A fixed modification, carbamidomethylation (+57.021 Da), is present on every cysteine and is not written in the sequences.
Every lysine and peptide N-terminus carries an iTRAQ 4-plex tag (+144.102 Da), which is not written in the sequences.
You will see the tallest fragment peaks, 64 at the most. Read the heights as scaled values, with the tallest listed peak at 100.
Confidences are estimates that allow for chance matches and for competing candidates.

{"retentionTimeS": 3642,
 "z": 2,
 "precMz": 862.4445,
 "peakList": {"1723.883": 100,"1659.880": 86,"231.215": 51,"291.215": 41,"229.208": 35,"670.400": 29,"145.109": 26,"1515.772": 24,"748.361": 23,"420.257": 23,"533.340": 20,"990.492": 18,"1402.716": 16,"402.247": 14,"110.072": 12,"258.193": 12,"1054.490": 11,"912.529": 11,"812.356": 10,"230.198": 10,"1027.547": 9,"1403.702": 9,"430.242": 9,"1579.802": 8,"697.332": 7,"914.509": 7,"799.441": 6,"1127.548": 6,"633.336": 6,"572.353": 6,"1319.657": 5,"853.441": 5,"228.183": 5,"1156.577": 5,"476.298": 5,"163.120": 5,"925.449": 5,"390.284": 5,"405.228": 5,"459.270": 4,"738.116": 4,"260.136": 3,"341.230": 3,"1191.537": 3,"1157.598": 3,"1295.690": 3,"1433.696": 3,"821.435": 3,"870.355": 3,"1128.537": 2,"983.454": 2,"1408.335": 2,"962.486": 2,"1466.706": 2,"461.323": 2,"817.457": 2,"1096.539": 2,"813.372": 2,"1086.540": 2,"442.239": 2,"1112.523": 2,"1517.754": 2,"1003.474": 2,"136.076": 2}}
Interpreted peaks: y1 at 291.215, y2 at 420.257, y3 at 533.340, y4 at 670.400, y5 at 799.441, y6 at 912.529, y7 at 1027.547, y8 at 1156.577, y9 at 1319.657, y10 at 1466.706, b1 at 258.193, b2 at 405.228, b4 at 697.332, b5 at 812.356, b6 at 925.449, b7 at 1054.490, b8 at 1191.537, y2-H2O at 402.247, b2-CH4SO at 341.230, b4-CH4SO at 633.336, b5-CH4SO at 748.361, b7-CH4SO at 990.492, b8-CH4SO at 1127.548, a1 at 230.198, parent-H2O^2+ at 853.441, parent at 1723.883, imm H at 110.072, imm Y at 136.076, whole tag at 145.109
Putative peptide: LM[Oxidation]YEDLEHLEK (confident)
Mods: oxidation on M2
Elemental formula: C71[13C]6H122N16[15N]2O24S
Theoretical neutral mass: 1722.8742 Da
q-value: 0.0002
Organism: Neisseria gonorrhoeae
Measured neutral mass: 1722.874 Da

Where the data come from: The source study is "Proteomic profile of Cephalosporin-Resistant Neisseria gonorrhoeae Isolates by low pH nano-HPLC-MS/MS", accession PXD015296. Organism: Neisseria gonorrhoeae. The sample: material: cells; medium: GC agar; time: 20 h growth; extract: whole-cell lysate, tryptic peptides; itraq channels: reference strain ATCC 49226 (114) and three cephalosporin-resistant clinical isolates (115, 116, 117). Cleavage enzyme: trypsin. Instrument | Q Exactive.